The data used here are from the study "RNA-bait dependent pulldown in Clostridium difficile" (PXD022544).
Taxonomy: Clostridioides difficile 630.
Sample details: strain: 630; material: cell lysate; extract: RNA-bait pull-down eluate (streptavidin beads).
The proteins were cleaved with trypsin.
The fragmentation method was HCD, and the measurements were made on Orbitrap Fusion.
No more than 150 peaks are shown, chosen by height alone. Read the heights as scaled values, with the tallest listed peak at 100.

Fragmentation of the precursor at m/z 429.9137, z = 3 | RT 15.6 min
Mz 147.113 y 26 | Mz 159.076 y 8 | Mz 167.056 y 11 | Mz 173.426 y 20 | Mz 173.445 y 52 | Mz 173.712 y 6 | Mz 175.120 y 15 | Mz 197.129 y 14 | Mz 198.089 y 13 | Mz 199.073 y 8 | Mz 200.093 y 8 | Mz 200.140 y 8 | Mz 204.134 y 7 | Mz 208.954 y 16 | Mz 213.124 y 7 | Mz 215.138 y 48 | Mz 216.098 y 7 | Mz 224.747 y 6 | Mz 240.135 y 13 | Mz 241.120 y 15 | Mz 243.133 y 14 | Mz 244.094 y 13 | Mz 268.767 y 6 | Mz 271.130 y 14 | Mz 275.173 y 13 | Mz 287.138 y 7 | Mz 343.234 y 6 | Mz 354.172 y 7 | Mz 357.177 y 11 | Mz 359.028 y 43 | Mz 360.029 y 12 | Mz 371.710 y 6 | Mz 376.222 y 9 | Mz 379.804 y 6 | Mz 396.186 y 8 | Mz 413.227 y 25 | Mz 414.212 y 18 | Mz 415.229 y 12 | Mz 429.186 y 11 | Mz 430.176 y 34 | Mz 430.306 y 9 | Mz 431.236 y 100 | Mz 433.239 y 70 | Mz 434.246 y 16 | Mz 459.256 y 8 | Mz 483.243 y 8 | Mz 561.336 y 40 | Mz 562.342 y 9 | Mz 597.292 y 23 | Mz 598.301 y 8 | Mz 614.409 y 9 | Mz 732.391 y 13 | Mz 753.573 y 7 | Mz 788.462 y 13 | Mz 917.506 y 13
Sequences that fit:
- KEIENIKGTGAK [near certain]
Mods: none
Precursor error: -0.1 ppm
Explained intensity: 36%
Protein match: Carbamoyl phosphate synthase small chain (carA1, Q181J3)
Location: 159-170
Species: Clostridioides difficile
Measured neutral mass: 1286.719 Da
Ions assigned:
  147.113 y1
  275.173 y3
  376.222 y4
  433.239 y5
  561.336 y6
  788.462 y8
  917.506 y9
  459.256 y9^2
  200.140 y2-H2O
  415.229 y5-H2O
  240.135 b2-H2O
  241.120 b2-NH3
  483.243 b4-NH3
  597.292 b5-NH3
  343.234 a3
  198.089 internal GTG-H2O
  216.098 internal GTG
  287.138 internal GTGA
  357.177 internal IEN
  434.246 y5 13C
  562.342 y6 13C